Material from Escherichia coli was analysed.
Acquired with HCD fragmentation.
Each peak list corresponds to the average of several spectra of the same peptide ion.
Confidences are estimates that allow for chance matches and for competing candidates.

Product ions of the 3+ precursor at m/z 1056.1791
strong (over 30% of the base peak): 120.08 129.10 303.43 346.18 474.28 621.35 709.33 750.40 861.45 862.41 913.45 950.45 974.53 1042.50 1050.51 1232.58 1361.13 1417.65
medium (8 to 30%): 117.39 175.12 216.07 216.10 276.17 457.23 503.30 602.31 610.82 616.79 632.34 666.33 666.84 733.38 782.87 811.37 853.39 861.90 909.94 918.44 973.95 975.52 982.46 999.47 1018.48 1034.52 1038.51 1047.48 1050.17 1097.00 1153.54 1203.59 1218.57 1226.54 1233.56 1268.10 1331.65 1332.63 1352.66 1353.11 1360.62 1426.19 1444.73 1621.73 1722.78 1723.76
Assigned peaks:
175.12  y1
346.18  y3
474.28  y4
621.35  y5
750.40  y6
913.45  y7
457.23  y7++
1042.50  y8
1232.58  y9
616.79  y9++
1360.62  y10
1417.65  y11
709.33  y11++
782.87  y12++
1621.73  y13
811.37  y13++
1722.78  y14
861.90  y14++
918.44  y15++
982.46  y16++
1097.00  y18++
1153.54  y19++
1268.10  y21++
1332.63  y22++
1361.13  y23++
950.45  y24+++
999.47  y25+++
1018.48  y26+++
503.30  b5
632.34  b6
733.38  b7
861.45  b8
974.53  b9
1203.59  b11
602.31  b11++
1331.65  b12
666.33  b12++
1444.73  b13
853.39  y14-NH3++
909.94  y15-NH3++
973.95  y16-NH3++
1050.17  prec-H2O+++
1050.51  prec-NH3+++
276.17  int. FK
120.08  Imm-F
666.84  b12++ M+1
862.41  y14++ M+1
1723.76  y14 M+1
Interpretation: LGFKGETQINDQLTGFGQW(+3.99)EYEFKGNR [near certain]
Formula: C142H208N38O45
Theoretical neutral mass: 3165.5156 Da
Matched intensity: 78%
Cleavages seen: 24 of 26
Source protein: Putative outer membrane porin protein NmpC (nmpC, P21420)
Protein positions: 61-87
Order not fixed by the main ion series: N10-D11, G25-N26